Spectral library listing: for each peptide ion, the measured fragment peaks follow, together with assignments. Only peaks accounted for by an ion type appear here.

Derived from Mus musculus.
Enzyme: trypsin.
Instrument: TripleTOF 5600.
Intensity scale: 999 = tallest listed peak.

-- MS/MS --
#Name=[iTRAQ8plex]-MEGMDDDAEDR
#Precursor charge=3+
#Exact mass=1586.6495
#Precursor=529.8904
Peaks
[104.054, 247] <imm. M>
[175.116, 310] <y1>
[273.121, 262] <y2-NH3>
[290.149, 428] <y2>
[408.258, 222] <a1>
[419.189, 234] <y3>
[436.253, 688] <b1>
[490.223, 520] <y4>
[565.302, 276] <b2>
[605.249, 291] <y5>
[622.316, 999] <b3>
[835.310, 410] <y7>
[1023.367, 233] <y9>
Certainty: 99%

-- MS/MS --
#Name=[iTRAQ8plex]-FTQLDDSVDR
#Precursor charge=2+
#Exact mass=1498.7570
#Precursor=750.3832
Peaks
[175.118, 228] <y1>
[273.118, 55] <y2-NH3>
[305.211, 69] <tag ion>
[452.277, 77] <b1>
[476.249, 170] <y4>
[591.270, 126] <y5>
[681.396, 55] <b3>
[819.387, 72] <y7>
[909.481, 76] <b5>
[947.439, 64] <y8>
[1024.507, 74] <b6>
[1048.490, 223] <y9>
[1499.759, 999] <p>
Certainty: 99%

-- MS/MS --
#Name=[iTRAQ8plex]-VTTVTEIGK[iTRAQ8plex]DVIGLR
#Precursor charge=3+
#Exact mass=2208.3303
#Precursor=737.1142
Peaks
[175.116, 378] <y1>
[345.223, 377] <y3>
[376.283, 250] <a1>
[404.276, 999] <b1>
[487.312, 390] <b2-H2O>
[557.387, 961] <y5>
[588.365, 241] <b3-H2O>
[672.409, 378] <y6>
[705.452, 352] <b4>
[935.528, 319] <b6>
[1161.726, 474] <y8>
[1274.822, 284] <y9>
[1403.852, 241] <y10>
[1905.127, 876] <b13-NH3>
Certainty: 99%

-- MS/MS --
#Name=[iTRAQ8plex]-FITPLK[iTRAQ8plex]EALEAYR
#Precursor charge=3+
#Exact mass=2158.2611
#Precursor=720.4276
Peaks
[136.076, 999] <imm. Y>
[175.120, 621] <y1>
[305.211, 714] <tag ion>
[409.221, 407] <y3>
[452.276, 946] <b1>
[565.363, 864] <b2>
[648.406, 557] <b3-H2O>
[722.370, 430] <y6>
[851.431, 540] <y7>
[1594.896, 433] <y11>
Certainty: 90%

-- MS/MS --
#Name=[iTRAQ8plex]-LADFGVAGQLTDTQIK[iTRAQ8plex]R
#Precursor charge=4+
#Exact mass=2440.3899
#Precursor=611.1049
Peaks
[175.118, 169] <y1>
[186.085, 172] <internal-GQ>
[390.297, 90] <a1>
[418.292, 433] <b1>
[489.325, 142] <b2>
[604.357, 594] <b3>
[751.435, 88] <b4>
[808.447, 999] <b5>
[879.522, 79] <a6>
[907.521, 167] <b6>
[949.604, 127] <y5>
[1165.682, 147] <y7>
[1278.770, 127] <y8>
[1463.849, 121] <y10>
[1534.916, 76] <y11>
Certainty: 99%